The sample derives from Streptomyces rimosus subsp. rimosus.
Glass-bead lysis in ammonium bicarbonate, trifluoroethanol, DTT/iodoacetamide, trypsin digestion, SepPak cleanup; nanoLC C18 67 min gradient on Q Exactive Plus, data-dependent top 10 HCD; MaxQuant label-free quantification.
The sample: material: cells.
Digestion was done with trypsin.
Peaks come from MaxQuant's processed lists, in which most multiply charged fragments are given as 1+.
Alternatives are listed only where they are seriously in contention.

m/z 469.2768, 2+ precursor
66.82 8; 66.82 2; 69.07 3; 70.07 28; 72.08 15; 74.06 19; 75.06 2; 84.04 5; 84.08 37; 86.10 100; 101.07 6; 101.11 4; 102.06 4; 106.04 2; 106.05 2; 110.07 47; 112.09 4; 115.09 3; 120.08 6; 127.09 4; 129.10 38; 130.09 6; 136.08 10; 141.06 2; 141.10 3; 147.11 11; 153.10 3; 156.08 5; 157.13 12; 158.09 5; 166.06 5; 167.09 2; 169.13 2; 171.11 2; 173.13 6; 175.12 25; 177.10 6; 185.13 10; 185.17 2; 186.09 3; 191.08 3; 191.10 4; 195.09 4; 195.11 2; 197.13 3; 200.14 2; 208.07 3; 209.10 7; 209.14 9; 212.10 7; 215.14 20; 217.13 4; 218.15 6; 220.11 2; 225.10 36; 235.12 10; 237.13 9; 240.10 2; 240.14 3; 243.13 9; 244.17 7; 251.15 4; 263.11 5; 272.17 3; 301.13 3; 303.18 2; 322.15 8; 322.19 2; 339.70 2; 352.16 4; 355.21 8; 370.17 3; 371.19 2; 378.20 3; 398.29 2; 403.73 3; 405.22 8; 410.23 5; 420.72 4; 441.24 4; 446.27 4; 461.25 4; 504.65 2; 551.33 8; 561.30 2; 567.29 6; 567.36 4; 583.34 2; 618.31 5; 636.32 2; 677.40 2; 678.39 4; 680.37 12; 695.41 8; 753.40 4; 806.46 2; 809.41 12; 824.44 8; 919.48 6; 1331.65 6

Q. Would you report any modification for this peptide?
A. No modifications to list.

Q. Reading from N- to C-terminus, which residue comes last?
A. The residue is lysine (K).

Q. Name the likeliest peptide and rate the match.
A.
#1 IEQVLHAK (prob. 95%)

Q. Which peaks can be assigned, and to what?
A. 86.10: imm(L/I), 110.07: imm(H), 129.10: y1-H2O, 84.08: imm(K-NH3), 215.14: a2, 72.08: imm(V), 147.11: y1, 243.13: b2, 355.21: y3, 695.41: y6, 101.07: imm(Q), 130.09: y1-NH3, 218.15: y2, 84.04: imm(E-H2O), 102.06: imm(E), 678.39: y6-NH3, 567.36: y5, 101.11: imm(K), 403.73: y7-H2O++, 371.19: b3, 806.46: y7-H2O, 322.19: int LHA, 339.70: y6-NH3++, 583.34: b5, 200.14: y2-H2O